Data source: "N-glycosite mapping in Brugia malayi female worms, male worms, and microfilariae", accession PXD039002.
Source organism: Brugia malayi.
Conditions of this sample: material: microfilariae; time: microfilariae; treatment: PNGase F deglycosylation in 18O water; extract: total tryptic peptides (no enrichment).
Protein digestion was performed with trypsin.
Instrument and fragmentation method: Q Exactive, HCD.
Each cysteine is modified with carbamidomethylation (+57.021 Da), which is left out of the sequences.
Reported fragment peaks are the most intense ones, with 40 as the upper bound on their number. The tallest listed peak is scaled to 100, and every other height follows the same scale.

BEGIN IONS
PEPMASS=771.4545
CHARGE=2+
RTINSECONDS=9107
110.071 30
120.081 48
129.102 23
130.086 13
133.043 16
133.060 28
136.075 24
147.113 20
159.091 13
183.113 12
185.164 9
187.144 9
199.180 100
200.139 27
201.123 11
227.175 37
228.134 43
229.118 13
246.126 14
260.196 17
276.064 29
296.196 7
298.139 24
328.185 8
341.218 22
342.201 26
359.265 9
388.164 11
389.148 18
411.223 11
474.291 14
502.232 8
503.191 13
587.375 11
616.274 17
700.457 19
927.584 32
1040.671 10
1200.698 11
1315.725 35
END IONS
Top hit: IIDCINIIIDVLK
Confidence: 99%
PTMs: only the fixed ones; Formula: C70H124N16O20S; Calculated monoisotopic mass: 1540.8899 Da; Precursor error: +3.0 ppm; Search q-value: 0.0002
Ions assigned:
147.113,y1 +K
260.196,y2 +L
359.265,y3 +V
474.291,y4 +D
587.375,y5 +I
700.457,y6 +I
927.584,y8 +NI
1040.671,y9 +I
1200.698,y10 +C
1315.725,y11 +D
227.175,b2 +II
342.201,b3 +D
502.232,b4 +C
129.102,y1-H2O
130.086,y1-NH3
199.180,a2
200.139,internal IN-CO
201.123,internal ID-CO
228.134,internal IN
229.118,internal ID
276.064,internal DC
328.185,internal IDV
341.218,internal INI
388.164,internal CIN
389.148,internal IDC
503.191,internal DCIN
133.043,imm. C(cam)